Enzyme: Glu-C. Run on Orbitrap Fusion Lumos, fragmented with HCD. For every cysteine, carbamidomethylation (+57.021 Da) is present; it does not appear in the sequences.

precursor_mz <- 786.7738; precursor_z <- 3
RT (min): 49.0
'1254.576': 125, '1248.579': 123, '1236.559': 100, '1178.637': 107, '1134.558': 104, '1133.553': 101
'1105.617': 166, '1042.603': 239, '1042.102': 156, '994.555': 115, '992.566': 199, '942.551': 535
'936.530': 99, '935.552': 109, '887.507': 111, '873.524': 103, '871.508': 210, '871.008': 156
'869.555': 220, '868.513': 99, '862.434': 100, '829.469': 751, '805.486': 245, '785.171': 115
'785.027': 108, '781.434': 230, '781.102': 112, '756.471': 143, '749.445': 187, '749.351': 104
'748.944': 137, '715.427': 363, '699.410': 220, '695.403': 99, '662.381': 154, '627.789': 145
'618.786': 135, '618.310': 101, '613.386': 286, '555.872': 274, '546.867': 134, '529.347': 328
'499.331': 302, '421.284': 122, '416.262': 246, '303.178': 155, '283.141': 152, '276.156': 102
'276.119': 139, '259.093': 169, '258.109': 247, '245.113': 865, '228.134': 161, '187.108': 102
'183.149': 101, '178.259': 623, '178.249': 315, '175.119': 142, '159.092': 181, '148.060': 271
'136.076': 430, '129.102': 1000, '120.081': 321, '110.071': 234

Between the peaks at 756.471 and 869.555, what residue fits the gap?
A difference of 113.084 is observed; it matches leucine or isoleucine (L/I), residue mass 113.084.

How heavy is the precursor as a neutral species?
2357.300 Da, found by subtracting 1.00728 from the m/z and multiplying the difference by 3.

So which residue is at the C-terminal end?
Glutamate, written E.

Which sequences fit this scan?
{"ASRLKSILKLDGDVLMKDVQE": "very strong"}

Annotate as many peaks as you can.
148.06 -> y1 | 276.12 -> y2 | 618.31 -> y5 | 749.35 -> y6 | 862.43 -> y7 | 1133.55 -> y10 | 1248.58 -> y11 | 756.47 -> b7 | 869.56 -> b8 | 499.33 -> b9++ | 555.87 -> b10++ | 613.39 -> b11++ | 699.41 -> b13++ | 748.94 -> b14++ | 805.49 -> b15++ | 871.01 -> b16++ | 992.57 -> b18++ | 1042.10 -> b19++ | 258.11 -> y2-H2O | 259.09 -> y2-NH3 | 546.87 -> b10-H2O++ | 781.10 -> precursor-NH3+++ | 749.45 -> b14++ 13C | 781.43 -> precursor-NH3+++ 13C | 871.51 -> b16++ 13C | 1042.60 -> b19++ 13C | 1134.56 -> y10 13C

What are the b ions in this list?
b7, b8, b9, b10, b11, b13, b14, b15, b16, b18 and b19.

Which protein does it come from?
Protein LLP homolog (LLPH, Q9BRT6), residues 26 to 46.

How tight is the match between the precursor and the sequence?
The calculated value is m/z 786.7736, and the resulting error is +0.3 ppm.

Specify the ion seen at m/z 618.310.
m/z 618.310: y5, the last 5 residues (KDVQE), charge 1+.